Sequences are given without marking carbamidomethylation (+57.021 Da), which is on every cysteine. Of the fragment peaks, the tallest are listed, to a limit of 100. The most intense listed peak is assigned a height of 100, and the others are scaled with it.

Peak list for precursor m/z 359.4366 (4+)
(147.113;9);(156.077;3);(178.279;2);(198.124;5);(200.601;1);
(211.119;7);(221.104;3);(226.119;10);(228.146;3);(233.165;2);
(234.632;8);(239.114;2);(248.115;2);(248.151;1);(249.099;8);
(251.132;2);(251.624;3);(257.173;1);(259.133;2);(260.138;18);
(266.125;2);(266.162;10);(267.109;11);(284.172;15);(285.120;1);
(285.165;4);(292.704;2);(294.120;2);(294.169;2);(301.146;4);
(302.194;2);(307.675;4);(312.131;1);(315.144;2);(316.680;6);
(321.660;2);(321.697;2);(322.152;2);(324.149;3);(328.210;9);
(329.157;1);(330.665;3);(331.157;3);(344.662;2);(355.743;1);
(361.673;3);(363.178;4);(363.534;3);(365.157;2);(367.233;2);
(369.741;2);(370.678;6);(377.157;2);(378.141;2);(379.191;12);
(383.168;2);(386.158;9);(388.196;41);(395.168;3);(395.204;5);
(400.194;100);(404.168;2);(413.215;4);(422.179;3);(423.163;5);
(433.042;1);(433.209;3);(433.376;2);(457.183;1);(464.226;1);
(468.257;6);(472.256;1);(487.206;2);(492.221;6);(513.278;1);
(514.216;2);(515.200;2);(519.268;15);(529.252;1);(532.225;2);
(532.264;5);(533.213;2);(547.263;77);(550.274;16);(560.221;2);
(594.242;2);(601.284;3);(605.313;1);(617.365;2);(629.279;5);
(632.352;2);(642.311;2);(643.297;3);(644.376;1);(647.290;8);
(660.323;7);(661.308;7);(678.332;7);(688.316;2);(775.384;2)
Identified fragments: 147.113 is y1, 198.124 is internal-PQ-CO, 200.601 is b4++, 211.119 is b2-NH3, 226.119 is internal-PQ, 228.146 is b2, 239.114 is internal-HE-CO, 249.099 is internal-HE-H2O, 257.173 is a3, 259.133 is y6+++, 266.125 is internal-QH, 266.162 is y2-H2O, 267.109 is internal-HE, 284.172 is y2, 285.165 is b3, 329.157 is internal-RGD, 330.665 is y5-H2O++, 331.157 is y5-NH3++, 363.178 is internal-PQH, 377.157 is internal-QHE-H2O, 379.191 is y6-H2O++, 383.168 is b4-NH3, 386.158 is internal-HEH-H2O, 388.196 is y6++, 395.168 is internal-QHE, 395.204 is y3-H2O, 400.194 is b4, 404.168 is internal-HEH, 413.215 is y3, 433.209 is internal-GDFL, 492.221 is internal-PQHE, 519.268 is a5, 529.252 is b5-H2O, 532.225 is internal-QHEH, 532.264 is y4-H2O, 547.263 is b5, 550.274 is y4, 629.279 is internal-PQHEH, 660.323 is y5-H2O, 661.308 is y5-NH3, 678.332 is y5, 775.384 is y6
Hits: {"ARGDFLPQHEHK": 0.99}
Elemental formula: C63H95N21O18; Theoretical neutral mass: 1433.7164 Da; Mass error: +0.6 ppm; Measured neutral mass: 1433.717 Da

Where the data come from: Species listed for the study: Homo sapiens and Mus musculus. Cleaved with trypsin. These are HCD spectra acquired on Orbitrap Fusion Lumos.